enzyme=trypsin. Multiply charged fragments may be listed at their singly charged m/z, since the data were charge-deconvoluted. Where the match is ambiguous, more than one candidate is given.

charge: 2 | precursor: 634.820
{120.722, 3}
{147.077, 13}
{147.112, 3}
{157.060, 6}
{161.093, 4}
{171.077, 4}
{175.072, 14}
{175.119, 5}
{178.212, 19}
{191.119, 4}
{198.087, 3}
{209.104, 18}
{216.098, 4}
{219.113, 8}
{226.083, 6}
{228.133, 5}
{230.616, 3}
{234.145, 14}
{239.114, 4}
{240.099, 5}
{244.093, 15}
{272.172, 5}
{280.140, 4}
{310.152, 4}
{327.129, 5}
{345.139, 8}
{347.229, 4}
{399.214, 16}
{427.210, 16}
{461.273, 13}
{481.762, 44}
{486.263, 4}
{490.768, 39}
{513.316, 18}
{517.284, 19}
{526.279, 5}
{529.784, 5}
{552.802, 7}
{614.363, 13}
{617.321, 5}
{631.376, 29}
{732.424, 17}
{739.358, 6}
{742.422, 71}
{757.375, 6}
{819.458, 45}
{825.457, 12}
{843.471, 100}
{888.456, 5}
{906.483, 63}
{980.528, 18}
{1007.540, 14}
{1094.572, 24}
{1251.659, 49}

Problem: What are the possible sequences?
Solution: SSSTSSTGINLSK
Est. probability: 0.99

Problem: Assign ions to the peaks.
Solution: y1 147.112, y2 234.145, y3 347.229, y4 461.273, y6 631.376, y7 732.424, y8 819.458, y9 906.483, y10 1007.540, y11 1094.572, b2 175.072, b2-H2O 157.060, b3-H2O 244.093, b4-H2O 345.139, a2 147.077

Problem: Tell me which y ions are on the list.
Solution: y1, y2, y3, y4, y6, y7, y8, y9, y10 and y11.

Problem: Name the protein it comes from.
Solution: Mediator of RNA polymerase II transcription subunit 1 (LOC113498586, A0A7E5W2F2, Trichoplusia ni), residues 1268 to 1280.